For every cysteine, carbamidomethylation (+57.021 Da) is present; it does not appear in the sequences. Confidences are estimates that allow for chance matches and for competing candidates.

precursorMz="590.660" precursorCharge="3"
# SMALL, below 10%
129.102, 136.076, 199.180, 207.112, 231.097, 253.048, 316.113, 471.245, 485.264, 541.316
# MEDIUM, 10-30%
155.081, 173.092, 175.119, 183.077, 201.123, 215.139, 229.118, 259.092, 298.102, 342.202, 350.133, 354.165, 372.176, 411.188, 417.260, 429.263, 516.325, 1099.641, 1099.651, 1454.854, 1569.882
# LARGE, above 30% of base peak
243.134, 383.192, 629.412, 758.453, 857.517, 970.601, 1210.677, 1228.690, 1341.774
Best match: EADLLEELVELVNKR
Probability: 99%
Close rivals: none
Mods: none
Calculated mass: 1768.9571 Da
Organism: Nematostella vectensis
Measured neutral mass: 1768.958 Da
Explained peaks:
173.092,a2
175.119,y1
183.077,b2-H2O
201.123,internal-DL-CO
215.139,internal-LE-CO
229.118,internal-DL
231.097,internal-EE-CO
243.134,internal-LE
259.092,internal-EE
298.102,b3-H2O
316.113,b3
342.202,internal-DLL
354.165,internal-LEE-H2O
372.176,internal-LEE
411.188,b4-H2O
417.260,y3
429.263,y7++
471.245,internal-DLLE
485.264,internal-LLEE
516.325,y4
541.316,y9-H2O++
629.412,y5
758.453,y6
857.517,y7
970.601,y8
1099.651,y9
1210.677,y10-H2O
1228.690,y10
1341.774,y11
1454.854,y12
1569.882,y13

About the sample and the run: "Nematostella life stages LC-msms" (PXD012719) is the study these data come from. Sample origin: Nematostella vectensis. The peptides result from digestion with trypsin. Source instrument: Q Exactive. These are deconvoluted peaks, so an ion of higher charge, the precursor included, can appear at its 1+ m/z.